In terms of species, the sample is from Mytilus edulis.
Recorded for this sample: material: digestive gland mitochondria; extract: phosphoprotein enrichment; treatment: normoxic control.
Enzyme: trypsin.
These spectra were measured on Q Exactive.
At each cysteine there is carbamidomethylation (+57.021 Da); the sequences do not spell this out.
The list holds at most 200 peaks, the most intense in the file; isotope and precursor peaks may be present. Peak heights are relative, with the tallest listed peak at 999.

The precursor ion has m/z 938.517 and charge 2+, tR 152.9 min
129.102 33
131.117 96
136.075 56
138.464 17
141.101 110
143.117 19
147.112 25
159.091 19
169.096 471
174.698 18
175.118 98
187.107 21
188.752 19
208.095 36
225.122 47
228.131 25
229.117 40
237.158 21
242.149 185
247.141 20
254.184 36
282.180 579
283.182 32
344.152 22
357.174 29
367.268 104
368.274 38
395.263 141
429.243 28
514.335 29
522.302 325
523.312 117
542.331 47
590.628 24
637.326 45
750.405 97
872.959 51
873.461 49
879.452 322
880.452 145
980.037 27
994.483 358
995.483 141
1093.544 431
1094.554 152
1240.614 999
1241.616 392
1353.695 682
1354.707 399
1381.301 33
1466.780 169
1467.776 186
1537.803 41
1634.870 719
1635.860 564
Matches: {"LQPAIIFVDEIDSFLR": 0.99}
Molecular formula: C88H138N20O25
Monoisotopic mass: 1875.0142 Da
Bond coverage: 12 of 15
Stretches of unproven order: L1-Q2, S13-L15
Interpreted peaks:
141.101 → int(PA-CO)
169.096 → int(PA)
175.118 → y1
225.122 → b2-NH3
229.117 → int(ID)
242.149 → b2
247.141 → int(FV)
282.180 → int(PAI)
283.182 → int(PAI) isotope
395.263 → int(PAII)
522.302 → y4
542.331 → int(PAIIF)
637.326 → y5
750.405 → y6
872.959 → y15-H2O 2+
873.461 → y15-H2O 2+ isotope
879.452 → y7
880.452 → y7 isotope
994.483 → y8
995.483 → y8 isotope
1093.544 → y9
1094.554 → y9 isotope
1240.614 → y10
1241.616 → y10 isotope
1353.695 → y11
1354.707 → y11 isotope
1466.780 → y12
1467.776 → y12 isotope
1537.803 → y13
1634.870 → y14
1635.860 → y14 isotope